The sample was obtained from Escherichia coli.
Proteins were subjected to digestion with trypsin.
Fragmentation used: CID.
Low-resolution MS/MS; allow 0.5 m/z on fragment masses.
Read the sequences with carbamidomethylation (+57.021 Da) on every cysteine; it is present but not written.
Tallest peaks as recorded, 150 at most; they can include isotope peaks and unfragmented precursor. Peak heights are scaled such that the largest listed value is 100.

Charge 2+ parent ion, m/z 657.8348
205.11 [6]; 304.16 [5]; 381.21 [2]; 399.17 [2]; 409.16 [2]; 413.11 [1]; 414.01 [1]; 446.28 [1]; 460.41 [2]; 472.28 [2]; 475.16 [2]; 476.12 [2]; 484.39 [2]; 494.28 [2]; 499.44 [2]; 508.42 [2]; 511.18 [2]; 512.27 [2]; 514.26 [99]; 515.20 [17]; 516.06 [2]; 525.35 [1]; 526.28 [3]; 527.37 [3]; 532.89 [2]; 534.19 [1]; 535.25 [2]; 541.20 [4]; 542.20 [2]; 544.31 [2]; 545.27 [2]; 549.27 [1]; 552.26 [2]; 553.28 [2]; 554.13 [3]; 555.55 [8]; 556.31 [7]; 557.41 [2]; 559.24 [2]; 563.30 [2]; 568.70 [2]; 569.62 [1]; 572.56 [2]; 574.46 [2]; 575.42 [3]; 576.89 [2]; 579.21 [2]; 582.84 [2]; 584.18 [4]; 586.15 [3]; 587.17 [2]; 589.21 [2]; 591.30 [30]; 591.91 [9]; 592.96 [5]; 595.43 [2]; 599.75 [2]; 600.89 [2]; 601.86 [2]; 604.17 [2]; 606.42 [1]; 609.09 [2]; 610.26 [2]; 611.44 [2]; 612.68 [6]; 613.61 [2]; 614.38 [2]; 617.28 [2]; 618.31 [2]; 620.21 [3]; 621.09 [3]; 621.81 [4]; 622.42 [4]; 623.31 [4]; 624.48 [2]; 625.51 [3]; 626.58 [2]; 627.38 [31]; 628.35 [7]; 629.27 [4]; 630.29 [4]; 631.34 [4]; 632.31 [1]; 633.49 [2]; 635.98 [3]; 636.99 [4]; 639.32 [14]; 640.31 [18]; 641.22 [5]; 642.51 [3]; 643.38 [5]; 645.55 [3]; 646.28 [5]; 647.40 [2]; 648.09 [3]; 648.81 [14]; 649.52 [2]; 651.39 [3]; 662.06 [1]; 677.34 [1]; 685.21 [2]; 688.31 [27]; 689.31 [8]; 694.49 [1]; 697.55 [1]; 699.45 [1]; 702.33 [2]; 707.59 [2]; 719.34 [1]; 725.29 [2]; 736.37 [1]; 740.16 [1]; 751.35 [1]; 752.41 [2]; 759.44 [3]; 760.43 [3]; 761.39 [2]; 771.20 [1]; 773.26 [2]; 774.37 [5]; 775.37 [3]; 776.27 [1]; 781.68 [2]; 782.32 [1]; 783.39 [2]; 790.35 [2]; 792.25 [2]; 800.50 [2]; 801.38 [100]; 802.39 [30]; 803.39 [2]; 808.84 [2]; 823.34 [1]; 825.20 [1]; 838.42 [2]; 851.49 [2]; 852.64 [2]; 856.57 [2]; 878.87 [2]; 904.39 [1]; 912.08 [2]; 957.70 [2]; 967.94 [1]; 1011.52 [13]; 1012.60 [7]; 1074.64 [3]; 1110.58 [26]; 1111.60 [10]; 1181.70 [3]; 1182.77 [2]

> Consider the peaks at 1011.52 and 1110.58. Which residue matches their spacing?
Gap: 99.06 | Match: valine (V) | Residue mass: 99.07

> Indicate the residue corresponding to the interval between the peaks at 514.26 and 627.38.
The separation is 113.12, consistent with leucine or isoleucine (L/I) at residue mass 113.08.

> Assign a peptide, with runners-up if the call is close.
#1 YVDYFLPIVAD	near certain

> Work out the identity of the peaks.
y2 at 205.11, y3 at 304.16, y4-H2O at 399.17, y5 at 514.26, y5 isotope at 515.20, b4 at 541.20, b4 isotope at 542.20, y6 at 627.38, y6 isotope at 628.35, precursor-H2O^2+ at 648.81, b5 at 688.31, b5 isotope at 689.31, y7 at 774.37, y7 isotope at 775.37, b6-H2O at 783.39, b6 at 801.38, b6 isotope at 802.39, b8 at 1011.52, b8 isotope at 1012.60, b9 at 1110.58, b9 isotope at 1111.60, b10 at 1181.70, b10 isotope at 1182.77

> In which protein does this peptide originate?
Isocitrate lyase (aceA, P0A9G6), residues 147 to 157.

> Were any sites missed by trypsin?
No site was missed.